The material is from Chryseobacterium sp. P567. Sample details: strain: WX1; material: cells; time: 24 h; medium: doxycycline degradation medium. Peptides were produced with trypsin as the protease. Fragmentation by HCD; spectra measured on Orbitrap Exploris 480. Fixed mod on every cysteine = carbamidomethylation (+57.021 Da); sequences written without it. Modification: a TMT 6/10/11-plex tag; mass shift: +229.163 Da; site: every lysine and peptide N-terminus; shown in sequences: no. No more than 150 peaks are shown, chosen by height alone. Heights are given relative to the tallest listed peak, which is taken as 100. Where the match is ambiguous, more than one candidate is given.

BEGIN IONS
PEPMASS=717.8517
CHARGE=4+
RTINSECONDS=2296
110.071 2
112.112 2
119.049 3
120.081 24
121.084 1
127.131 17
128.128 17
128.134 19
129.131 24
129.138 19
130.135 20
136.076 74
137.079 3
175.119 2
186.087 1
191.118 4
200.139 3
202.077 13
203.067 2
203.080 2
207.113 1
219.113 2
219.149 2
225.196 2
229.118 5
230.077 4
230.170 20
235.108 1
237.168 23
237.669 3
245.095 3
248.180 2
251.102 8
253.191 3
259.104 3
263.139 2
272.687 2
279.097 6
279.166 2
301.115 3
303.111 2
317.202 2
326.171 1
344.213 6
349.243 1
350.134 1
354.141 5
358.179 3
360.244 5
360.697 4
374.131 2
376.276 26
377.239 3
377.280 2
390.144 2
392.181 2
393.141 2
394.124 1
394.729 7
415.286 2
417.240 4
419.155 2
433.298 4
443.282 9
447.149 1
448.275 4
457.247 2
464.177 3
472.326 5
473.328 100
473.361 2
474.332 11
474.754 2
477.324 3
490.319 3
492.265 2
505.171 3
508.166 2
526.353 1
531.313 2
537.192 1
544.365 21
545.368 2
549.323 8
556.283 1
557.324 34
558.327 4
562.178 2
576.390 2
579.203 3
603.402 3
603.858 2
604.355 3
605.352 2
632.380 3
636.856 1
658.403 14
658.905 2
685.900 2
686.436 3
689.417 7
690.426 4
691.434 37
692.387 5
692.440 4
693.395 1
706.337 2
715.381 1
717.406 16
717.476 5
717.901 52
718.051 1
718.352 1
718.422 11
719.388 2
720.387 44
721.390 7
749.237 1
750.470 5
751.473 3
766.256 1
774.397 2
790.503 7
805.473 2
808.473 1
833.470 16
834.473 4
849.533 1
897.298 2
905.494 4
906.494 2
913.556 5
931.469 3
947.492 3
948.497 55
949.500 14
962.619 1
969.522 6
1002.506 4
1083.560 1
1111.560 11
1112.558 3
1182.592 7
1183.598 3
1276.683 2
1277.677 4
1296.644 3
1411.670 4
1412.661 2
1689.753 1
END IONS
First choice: NVNYIDYANDYDSGNMVFAPK (confidence 0.99)
Formula: C123[13C]8H192N28[15N]2O40S
Calculated monoisotopic mass: 2867.3842 Da
Share of listed intensity explained: 71%
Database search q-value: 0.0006
Neutral mass: 2867.378 Da
Order not shown by the fragments: Y11-D12, S13-M16
Peak labels:
376.28  y1+ +K
473.33  y2+ +P
237.17  y2++
544.37  y3+ +A
272.69  y3++
691.43  y4+ +F
790.50  y5+ +V
344.21  b1+ +N
443.28  b2+ +V
557.32  b3+ +N
720.39  b4+ +Y
833.47  b5+ +I
948.50  b6+ +D
1111.56  b7+ +Y
1182.59  b8+ +A
1296.64  b9+ +N
1411.67  b10+ +D
1689.75  b12+ +YD
526.35  y3-H2O+
931.47  b6-NH3+
415.29  a2+
692.39  a4+
805.47  a5+
1083.56  a7+
186.09  int AN
191.12  int FA-CO
203.07  int DS
207.11  int YA-CO
219.11  int FA
229.12  int ID
230.08  int ND
235.11  int YA
251.10  int DY-CO
259.10  int SGN
279.10  int DY
301.12  int AND
303.11  int GNM
350.13  int DYA
374.13  int DSGN
390.14  int SGNM
392.18  int YID
393.14  int NDY
394.12  int DYD
464.18  int DYAN
508.17  int NDYD
120.08  immonium F
136.08  immonium Y
230.17  cleaved tag
127.13  reporter
128.13  reporter
128.13  reporter
129.13  reporter
129.14  reporter
130.14  reporter
121.08  immonium F M+1
137.08  immonium Y M+1
237.67  y2++ M+1
377.28  y1+ M+1
474.33  y2+ M+1
545.37  y3+ M+1
558.33  b3+ M+1
692.44  y4+ M+1
693.40  a4+ M+1
721.39  b4+ M+1
834.47  b5+ M+1
949.50  b6+ M+1
1112.56  b7+ M+1
1183.60  b8+ M+1